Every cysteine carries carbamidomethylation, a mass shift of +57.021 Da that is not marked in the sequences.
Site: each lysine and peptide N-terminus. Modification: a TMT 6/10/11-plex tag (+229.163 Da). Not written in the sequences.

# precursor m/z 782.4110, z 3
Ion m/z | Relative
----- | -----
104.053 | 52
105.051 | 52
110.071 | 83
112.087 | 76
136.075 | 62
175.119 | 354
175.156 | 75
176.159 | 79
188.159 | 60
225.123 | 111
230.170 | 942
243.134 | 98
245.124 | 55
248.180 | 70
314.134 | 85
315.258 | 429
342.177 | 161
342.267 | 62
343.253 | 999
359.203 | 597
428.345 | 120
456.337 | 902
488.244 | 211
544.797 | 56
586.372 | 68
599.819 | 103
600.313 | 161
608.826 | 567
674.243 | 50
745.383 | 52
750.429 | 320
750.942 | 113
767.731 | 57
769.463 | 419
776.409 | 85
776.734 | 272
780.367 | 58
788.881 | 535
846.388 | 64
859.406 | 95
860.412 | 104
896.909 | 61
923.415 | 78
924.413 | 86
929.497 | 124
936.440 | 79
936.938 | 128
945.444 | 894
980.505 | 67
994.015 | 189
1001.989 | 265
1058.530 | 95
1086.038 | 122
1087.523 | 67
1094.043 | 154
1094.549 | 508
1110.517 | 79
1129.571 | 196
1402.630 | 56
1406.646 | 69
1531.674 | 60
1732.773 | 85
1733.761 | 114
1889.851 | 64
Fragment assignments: Imm-M (104.053); Imm-R-NH3 (112.087); y1 (175.119); tag ion (230.170); y2-NH3 (245.124); int(PTD) (314.134); a1 (315.258); y3-NH3 (342.177); b1 (343.253); y3 (359.203); a2 (428.345); b2 (456.337); y4 (488.244); y7^2+ (544.797); y8-H2O^2+ (599.819); y8-NH3^2+ (600.313); y8^2+ (608.826); int(PTDMND) (674.243); b5 (769.463); precursor-H2O^3+ (776.409); precursor-NH3^3+ (776.734); y11-NH3^2+ (780.367); y11^2+ (788.881); y12^2+ (846.388); y13^2+ (896.909); b12^2+ (929.497); y14-H2O^2+ (936.440); y14-NH3^2+ (936.938); y14^2+ (945.444); b13^2+ (994.015); y15^2+ (1001.989); b8 (1129.571)
Rank 1: IIPTDMNDQNKEEPSR
How sure: 99%
Modifications: only the fixed ones
Elemental formula: C93[13C]8H167N25[15N]2O34S
Matched intensity: 74%
Backbone bonds with an ion: 10 of 15
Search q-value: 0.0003
Source protein: Mannosyltransferase (ALG9, A0A8V0ZKG9)
Protein positions: 510-525
Protein's organism: Gallus gallus
Measured neutral mass: 2344.211 Da

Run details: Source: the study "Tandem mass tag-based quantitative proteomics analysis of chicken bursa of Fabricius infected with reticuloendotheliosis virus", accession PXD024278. The analysed material came from Gallus gallus. Experimental condition: strain: specific-pathogen-free chicken; material: bursa of Fabricius; fraction: 5. Digestion of the proteins employed trypsin. Fragmentation: HCD; instrument: Q Exactive Plus.